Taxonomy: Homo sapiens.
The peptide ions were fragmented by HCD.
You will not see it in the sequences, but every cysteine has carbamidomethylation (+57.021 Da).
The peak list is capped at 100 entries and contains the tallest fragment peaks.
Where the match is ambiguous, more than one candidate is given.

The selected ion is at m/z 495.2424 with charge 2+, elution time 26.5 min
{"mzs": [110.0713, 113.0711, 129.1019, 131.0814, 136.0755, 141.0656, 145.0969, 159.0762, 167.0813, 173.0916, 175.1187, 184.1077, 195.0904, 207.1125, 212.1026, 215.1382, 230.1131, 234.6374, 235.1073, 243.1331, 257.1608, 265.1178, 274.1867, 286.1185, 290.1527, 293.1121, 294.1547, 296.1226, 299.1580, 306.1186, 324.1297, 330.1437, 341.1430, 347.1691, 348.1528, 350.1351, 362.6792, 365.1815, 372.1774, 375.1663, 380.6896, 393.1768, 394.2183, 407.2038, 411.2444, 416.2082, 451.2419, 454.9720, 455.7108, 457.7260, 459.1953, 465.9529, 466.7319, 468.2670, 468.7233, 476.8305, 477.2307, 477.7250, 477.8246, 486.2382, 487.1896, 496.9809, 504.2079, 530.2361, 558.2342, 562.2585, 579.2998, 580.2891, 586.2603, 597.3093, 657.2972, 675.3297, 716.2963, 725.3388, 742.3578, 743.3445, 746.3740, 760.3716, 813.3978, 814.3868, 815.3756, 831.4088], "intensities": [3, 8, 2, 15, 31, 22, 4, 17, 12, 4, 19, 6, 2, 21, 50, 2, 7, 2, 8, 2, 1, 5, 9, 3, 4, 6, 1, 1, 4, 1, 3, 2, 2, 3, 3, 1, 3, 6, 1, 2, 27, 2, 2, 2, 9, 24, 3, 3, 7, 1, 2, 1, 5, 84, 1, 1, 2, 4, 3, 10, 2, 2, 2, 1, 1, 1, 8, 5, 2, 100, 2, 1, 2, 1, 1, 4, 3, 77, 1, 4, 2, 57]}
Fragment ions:
175.1187  y1 +R
274.1867  y2 +V
411.2444  y3 +H
468.2670  y4 +G
234.6374  y4^2
597.3093  y5 +E
299.1580  y5^2
760.3716  y6 +Y
380.6896  y6^2
831.4088  y7 +A
416.2082  y7^2
466.7319  y8^2 +T
159.0762  b2 +GT
230.1131  b3 +A
393.1768  b4 +Y
716.2963  b7 +EGH
257.1608  y2-NH3
394.2183  y3-NH3
451.2419  y4-NH3
579.2998  y5-H2O
290.1527  y5-H2O^2
742.3578  y6-H2O
743.3445  y6-NH3
372.1774  y6-NH3^2
813.3978  y7-H2O
814.3868  y7-NH3
407.2038  y7-H2O^2
457.7260  y8-H2O^2
141.0656  b2-H2O
212.1026  b3-H2O
375.1663  b4-H2O
504.2079  b5-H2O
131.0814  a2
365.1815  a4
486.2382  precursor-H2O^2
145.0969  TA-CO internal
173.0916  TA internal
207.1125  AY-CO internal
235.1073  AY internal
265.1178  YE-CO internal
293.1121  YE internal
294.1547  GHV internal
306.1186  EGH-H2O internal
324.1297  EGH internal
350.1351  YEG internal
487.1896  YEGH internal
110.0713  H immonium
136.0755  Y immonium
Peptide matches:
1) GTAYEGHVR, probability 0.99
Calculated mass: 988.4726 Da
Share of listed intensity explained: 87%
Bond coverage: 8 of 8